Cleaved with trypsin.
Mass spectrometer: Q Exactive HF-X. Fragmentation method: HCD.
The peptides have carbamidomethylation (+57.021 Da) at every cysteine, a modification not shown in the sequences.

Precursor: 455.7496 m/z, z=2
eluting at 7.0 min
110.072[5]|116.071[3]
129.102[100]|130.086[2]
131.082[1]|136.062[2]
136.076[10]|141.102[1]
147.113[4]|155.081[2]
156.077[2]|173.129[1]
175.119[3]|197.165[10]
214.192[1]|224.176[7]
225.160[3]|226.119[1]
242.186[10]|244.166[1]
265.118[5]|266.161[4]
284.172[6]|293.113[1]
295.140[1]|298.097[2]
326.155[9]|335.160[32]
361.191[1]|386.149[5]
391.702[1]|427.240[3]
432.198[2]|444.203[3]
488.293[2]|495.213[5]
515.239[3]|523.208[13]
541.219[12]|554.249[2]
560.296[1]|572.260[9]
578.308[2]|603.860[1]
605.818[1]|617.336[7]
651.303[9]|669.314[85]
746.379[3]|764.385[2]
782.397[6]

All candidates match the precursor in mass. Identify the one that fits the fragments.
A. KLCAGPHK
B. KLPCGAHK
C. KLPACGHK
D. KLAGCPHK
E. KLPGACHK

Final answer: E, KLPGACHK. In terms of matched b and y ions, the counts are 8 for A, 9 for B, 9 for C, 8 for D and 11 for E.

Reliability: 99%
Annotated peaks:
110.072: Imm-H
129.102: y1-H2O
130.086: y1-NH3
147.113: y1
155.081: PG internal
214.192: a2
224.176: b2-H2O
225.160: b2-NH3
226.119: PGA internal
242.186: b2
266.161: y2-H2O
284.172: y2
298.097: CH internal
335.160: y6(2+)
386.149: PGAC internal
391.702: y7(2+)
444.203: y3
515.239: y4
523.208: PGACH internal
572.260: y5
669.314: y6
746.379: b7-H2O
764.385: b7
782.397: y7